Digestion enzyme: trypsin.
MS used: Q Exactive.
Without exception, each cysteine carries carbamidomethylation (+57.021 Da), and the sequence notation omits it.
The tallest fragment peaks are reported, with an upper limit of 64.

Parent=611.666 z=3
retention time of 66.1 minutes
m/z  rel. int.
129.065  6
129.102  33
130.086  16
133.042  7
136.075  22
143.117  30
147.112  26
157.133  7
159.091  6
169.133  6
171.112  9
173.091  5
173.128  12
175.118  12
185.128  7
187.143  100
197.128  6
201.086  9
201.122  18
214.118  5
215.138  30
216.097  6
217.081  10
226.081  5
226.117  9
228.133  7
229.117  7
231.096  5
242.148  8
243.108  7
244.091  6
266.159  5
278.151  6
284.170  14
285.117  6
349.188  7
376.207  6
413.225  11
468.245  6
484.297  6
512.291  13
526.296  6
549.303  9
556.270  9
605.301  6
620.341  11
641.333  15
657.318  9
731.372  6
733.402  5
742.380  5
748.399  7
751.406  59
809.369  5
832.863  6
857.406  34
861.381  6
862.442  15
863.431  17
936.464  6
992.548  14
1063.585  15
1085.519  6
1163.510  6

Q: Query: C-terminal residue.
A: The residue is lysine (K).

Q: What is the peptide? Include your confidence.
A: TLAEQNLALQPQLEHK (99%)

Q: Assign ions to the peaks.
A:
y1-18	129.102
y1-17	130.086
y1	147.112
internal-LA-28	157.133
internal-AE-28	173.091
internal-LA	185.128
a2	187.143
b2-18	197.128
internal-AE	201.086
b2	215.138
internal-QP	226.117
internal-NL	228.133
internal-LQ	242.148
internal-QN	243.108
y2-18	266.159
y2	284.170
y6(2+)	376.207
internal-PQLE	468.245
y4	526.296
internal-PQLEH	605.301
b6	657.318
y6-18	733.402
y6	751.406
y7-17	862.442
y8	992.548
y9	1063.585
Apparently also in the isolation window: RQQVETDLDQASLAMK (3+, m/z 611.64): y2 278.151, y3 349.188, b3 413.225, b4 512.291, y5 549.303, y6 620.341, b5 641.333, b6 742.380, y7 748.399, b7 857.406, y8 863.431, b9 1085.519